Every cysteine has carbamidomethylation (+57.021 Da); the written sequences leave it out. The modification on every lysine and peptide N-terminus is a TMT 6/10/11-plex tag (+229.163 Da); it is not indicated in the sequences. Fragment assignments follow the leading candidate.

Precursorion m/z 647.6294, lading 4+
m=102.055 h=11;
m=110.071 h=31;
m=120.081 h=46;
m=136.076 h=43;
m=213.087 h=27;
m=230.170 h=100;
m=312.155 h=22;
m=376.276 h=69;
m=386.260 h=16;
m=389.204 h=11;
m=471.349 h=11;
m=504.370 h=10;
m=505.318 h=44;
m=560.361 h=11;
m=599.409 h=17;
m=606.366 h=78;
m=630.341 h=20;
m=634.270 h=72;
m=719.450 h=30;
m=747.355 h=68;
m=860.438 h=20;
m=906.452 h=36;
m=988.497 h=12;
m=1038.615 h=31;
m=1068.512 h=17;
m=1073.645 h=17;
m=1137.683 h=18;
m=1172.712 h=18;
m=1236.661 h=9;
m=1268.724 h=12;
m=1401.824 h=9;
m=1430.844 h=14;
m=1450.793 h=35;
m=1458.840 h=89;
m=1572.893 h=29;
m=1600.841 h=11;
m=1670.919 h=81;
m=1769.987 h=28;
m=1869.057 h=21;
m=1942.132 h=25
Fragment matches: imm. E = 102.055; int(PD) = 213.087; tag ion = 230.170; int(PDV) = 312.155; y1 = 376.276; int(LK) = 471.349; y2 = 505.318; int(QLK) = 599.409; y3 = 606.366; b3 = 634.270; y4 = 719.450; b4 = 747.355; b5 = 860.438; b6 = 988.497; a8 = 1430.844; b8 = 1458.840; b10 = 1670.919; b11 = 1769.987; b12 = 1869.057
Sequence: CEDIIQLKPDVVITEK
Chance of being right: 99%
Elemental formula: C107[13C]12H202N23[15N]3O34S; Calculated mass: 2586.4911 Da; Precursor mass error: -1.0 ppm; Cleavages seen: 11 of 15

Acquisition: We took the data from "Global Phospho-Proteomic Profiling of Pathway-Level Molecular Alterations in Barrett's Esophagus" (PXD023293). The sample under study is from Homo sapiens. Conditions of this sample: material: esophageal biopsy; multiplexed: Barrett's esophagus, paired adjacent normal and non-Barrett's control biopsies. The proteins were cleaved with trypsin. Which instrument? Q Exactive HF-X. Fragments with a clear isotope pattern were recalculated as singly charged ions.